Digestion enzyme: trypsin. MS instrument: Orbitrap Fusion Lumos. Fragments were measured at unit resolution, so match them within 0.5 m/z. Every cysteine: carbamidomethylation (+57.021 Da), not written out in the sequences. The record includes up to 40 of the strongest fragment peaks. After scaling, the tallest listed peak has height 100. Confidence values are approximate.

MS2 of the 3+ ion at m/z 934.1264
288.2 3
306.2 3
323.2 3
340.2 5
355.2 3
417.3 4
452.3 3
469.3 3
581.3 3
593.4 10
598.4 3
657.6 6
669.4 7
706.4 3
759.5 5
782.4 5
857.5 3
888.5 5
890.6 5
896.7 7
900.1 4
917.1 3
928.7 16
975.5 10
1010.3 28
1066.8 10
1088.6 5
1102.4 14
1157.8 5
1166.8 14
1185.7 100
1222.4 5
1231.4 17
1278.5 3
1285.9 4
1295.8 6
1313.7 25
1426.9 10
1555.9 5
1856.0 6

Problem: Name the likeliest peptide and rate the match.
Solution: NPQEEAIYGNEEIKPLSENLDELR, probability 99%

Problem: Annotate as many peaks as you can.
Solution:
| m/z | ion |
|---|---|
| 288.2 | y2 |
| 340.2 | b3 |
| 417.3 | y3 |
| 452.3 | b4-NH3 |
| 469.3 | b4 |
| 581.3 | b5-NH3 |
| 593.4 | y10²⁺ |
| 598.4 | b5 |
| 657.6 | y11²⁺ |
| 669.4 | b6 |
| 759.5 | y6 |
| 782.4 | b7 |
| 888.5 | y7 |
| 900.1 | y15²⁺ |
| 928.7 | y16²⁺ |
| 975.5 | y8 |
| 1010.3 | y17²⁺ |
| 1066.8 | y18²⁺ |
| 1088.6 | y9 |
| 1102.4 | y19²⁺ |
| 1157.8 | y20-H2O²⁺ |
| 1166.8 | y20²⁺ |
| 1185.7 | y10 |
| 1222.4 | y21-H2O²⁺ |
| 1231.4 | y21²⁺ |
| 1295.8 | y11-H2O |
| 1313.7 | y11 |
| 1426.9 | y12 |
| 1555.9 | y13 |
| 1856.0 | y16 |

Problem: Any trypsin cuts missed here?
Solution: No missed sites.

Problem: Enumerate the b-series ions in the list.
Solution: b3, b4, b5, b6 and b7.